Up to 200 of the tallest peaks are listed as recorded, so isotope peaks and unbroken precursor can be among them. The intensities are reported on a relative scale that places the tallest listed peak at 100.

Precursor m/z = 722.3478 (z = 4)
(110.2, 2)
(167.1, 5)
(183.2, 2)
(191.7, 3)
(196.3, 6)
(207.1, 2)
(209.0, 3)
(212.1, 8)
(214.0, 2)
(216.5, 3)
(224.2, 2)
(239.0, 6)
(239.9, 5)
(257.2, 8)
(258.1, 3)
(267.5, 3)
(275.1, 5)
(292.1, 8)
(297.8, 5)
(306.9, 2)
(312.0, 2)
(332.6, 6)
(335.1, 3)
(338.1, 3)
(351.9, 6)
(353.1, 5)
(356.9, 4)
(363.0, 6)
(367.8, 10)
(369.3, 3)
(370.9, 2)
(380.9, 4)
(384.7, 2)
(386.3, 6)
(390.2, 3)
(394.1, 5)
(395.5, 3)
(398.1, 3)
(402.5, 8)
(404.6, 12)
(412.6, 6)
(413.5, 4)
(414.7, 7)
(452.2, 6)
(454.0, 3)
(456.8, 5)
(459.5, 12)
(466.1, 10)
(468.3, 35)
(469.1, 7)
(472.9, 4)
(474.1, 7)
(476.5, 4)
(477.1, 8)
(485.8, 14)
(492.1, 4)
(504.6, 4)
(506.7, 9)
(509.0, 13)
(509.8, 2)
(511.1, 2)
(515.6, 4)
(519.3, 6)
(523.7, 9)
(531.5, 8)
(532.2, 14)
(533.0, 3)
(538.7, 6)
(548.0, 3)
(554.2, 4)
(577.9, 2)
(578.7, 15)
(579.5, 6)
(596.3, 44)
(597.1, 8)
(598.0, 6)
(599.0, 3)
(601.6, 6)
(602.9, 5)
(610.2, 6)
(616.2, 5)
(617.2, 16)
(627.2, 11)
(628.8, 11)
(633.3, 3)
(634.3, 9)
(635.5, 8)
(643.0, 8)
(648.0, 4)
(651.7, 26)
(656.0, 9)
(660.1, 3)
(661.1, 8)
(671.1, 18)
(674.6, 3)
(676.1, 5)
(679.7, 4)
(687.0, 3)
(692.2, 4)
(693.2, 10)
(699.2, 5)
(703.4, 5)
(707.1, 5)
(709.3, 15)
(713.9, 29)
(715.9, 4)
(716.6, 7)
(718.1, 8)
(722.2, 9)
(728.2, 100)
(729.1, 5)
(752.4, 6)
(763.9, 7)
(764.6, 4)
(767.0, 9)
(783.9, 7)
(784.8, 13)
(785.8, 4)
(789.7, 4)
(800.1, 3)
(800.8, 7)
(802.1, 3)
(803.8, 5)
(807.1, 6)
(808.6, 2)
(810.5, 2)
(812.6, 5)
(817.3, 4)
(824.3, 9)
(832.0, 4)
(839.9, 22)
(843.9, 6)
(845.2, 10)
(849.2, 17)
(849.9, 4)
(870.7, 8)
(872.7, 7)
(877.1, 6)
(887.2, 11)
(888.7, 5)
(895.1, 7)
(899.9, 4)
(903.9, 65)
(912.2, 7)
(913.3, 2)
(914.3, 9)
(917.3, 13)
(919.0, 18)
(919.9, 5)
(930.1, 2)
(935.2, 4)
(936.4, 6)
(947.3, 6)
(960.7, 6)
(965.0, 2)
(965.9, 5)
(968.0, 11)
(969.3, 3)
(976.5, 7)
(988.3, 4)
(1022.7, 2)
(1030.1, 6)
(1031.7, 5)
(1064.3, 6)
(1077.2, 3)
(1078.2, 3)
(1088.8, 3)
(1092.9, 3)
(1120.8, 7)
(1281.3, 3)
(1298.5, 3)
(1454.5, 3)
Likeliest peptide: VGSHSQPNQQQQLPHQQSSSGHPHQK (high)
Molecular formula: C119H184N44O41 | Precursor mass error: -1.5 ppm | Explained intensity: 28% | Backbone bonds with an ion: 10 of 25 | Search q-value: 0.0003 | Neutral mass: 2885.362 Da | Order not fixed by the main ion series: V1-Q6, P14-S20, G21-H22, P23-H24
Ions assigned: imm H 110.2, y(2)-H2O 257.2, y(2) 275.1, b(8)++ 404.6, b(5) or b(9)++ 468.3, y(13)+++ 485.8, y(4) 509.0, b(10)++ 532.2, b(6) 596.3, b(7) 693.2, y(6) 703.4, y(13)++ 728.2, y(14)++ 784.8, y(16)-H2O++ or y(16)-NH3++ 903.9, b(25)+++ 914.3, b(9)-H2O 917.3

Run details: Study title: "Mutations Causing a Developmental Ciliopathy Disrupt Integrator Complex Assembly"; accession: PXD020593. Species in the dataset: Drosophila melanogaster and Homo sapiens. Sample conditions: strain: S2. Cleaved with trypsin. Measured on Orbitrap Fusion. Fragment masses are of low resolution, good to about 0.5 m/z.